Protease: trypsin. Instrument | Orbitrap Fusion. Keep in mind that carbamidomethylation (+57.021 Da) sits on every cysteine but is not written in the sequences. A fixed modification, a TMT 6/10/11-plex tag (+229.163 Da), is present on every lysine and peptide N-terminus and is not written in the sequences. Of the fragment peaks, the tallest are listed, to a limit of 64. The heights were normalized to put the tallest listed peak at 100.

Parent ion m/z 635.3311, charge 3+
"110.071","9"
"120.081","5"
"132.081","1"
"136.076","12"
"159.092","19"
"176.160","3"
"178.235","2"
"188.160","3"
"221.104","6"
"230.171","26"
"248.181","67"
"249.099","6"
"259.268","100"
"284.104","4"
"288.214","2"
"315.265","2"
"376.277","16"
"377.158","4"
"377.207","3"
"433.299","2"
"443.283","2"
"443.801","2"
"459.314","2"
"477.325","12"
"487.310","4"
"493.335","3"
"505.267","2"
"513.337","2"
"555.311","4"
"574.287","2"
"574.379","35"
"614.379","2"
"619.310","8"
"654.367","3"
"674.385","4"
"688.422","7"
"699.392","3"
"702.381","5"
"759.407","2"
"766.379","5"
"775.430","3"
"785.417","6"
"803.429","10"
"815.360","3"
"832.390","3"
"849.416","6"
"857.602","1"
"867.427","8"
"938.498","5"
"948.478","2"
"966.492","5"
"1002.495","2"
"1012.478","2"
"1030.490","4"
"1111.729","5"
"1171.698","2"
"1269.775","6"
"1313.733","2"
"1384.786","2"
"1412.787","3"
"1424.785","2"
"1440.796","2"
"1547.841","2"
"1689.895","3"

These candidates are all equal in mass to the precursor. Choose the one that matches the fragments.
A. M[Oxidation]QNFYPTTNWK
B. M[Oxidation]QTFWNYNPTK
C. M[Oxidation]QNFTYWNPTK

Final answer: C, M[Oxidation]QNFTYWNPTK. Tally of matched b and y ions: 5 for A, 6 for B and 10 for C.

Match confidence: 0.99
Identified fragments: 376.277 [y1], 477.325 [y2], 574.379 [y3], 688.422 [y4], 377.207 [b1], 505.267 [b2], 619.310 [b3], 766.379 [b4], 867.427 [b5], 1030.490 [b6], 459.314 [y2-H2O], 555.311 [b3-CH4SO], 702.381 [b4-CH4SO], 803.429 [b5-CH4SO], 849.416 [b5-H2O], 966.492 [b6-CH4SO], 1012.478 [b6-H2O], 1002.495 [a6], 120.081 [immonium F], 136.076 [immonium Y], 159.092 [immonium W], 230.171 [intact tag]